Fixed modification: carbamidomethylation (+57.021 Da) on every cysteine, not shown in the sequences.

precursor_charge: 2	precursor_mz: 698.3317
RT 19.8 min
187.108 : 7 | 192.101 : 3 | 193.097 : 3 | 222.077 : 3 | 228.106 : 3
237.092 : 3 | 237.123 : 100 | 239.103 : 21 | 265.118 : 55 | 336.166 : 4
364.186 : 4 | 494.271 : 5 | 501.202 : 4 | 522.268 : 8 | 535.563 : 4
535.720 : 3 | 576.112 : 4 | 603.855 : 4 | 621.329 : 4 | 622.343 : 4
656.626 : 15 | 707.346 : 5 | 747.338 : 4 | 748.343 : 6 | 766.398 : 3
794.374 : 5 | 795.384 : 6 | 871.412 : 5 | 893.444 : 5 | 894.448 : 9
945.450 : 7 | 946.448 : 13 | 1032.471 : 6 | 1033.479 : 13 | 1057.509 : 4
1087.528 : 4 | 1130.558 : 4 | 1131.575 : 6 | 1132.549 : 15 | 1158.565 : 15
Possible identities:
1. TYVSPTHVGSGAYG - likely
Fragment annotation:
  187.108 int VS
  237.123 a2
  239.103 y2
  265.118 b2
  336.166 int PTH
  364.186 b3
  747.338 y8
  945.450 y10
  1032.471 y11

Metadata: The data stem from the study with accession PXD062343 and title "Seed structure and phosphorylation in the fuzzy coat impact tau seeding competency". Sample species: Homo sapiens. Recorded for this sample: treatment: SAPK4 (MAPK13) kinase. Cleaved with trypsin. Mass spectrometer Orbitrap Exploris 480, fragmentation HCD.